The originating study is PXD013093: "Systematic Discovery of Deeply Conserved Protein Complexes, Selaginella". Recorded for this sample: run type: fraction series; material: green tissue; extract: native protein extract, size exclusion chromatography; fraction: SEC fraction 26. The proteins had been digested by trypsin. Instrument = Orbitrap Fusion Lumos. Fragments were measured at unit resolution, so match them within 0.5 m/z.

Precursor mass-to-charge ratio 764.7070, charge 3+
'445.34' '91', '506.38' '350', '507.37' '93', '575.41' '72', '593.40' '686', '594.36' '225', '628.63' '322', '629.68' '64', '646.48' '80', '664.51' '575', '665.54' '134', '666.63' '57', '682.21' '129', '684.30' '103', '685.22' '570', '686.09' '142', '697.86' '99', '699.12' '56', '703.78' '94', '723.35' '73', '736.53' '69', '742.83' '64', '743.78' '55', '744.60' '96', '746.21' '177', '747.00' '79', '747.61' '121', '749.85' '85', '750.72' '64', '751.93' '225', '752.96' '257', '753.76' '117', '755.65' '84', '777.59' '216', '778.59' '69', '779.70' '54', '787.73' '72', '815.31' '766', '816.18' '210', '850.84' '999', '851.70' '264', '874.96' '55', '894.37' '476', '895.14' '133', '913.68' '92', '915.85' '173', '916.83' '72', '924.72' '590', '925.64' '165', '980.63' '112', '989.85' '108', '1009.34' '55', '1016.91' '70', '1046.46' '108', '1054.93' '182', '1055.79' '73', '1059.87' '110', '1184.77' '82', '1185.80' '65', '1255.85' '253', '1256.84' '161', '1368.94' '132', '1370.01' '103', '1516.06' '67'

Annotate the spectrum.
850.84  b16++
815.31  b15++
593.40  y5
924.72  y8 or y17++
664.51  y6
685.22  b13++
894.37  b17++
506.38  y4
628.63  b12++
1255.85  b12
594.36  y5 M+1
777.59  y7
1054.93  y19++
915.85  y17-H2O++
1256.84  b12 M+1
665.54  y6 M+1
1368.94  b13
1059.87  b20++
1370.01  b13 M+1
507.37  y4 M+1
913.68  b8
445.34  b4
749.85  b14-H2O++
1184.77  b11
575.41  y5-H2O
778.59  y7 M+1
1516.06  b14
1185.80  b11 M+1

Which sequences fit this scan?
ALMEPEEIAEAALFLASDESR (prob. 0.99)

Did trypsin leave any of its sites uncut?
No missed cleavages.

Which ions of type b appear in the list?
b4, b8, b11, b12, b13, b14, b15, b16, b17 and b20.

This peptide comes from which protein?
Uncharacterized protein (SELMODRAFT_88869, D8R9B0), residues 222 to 242.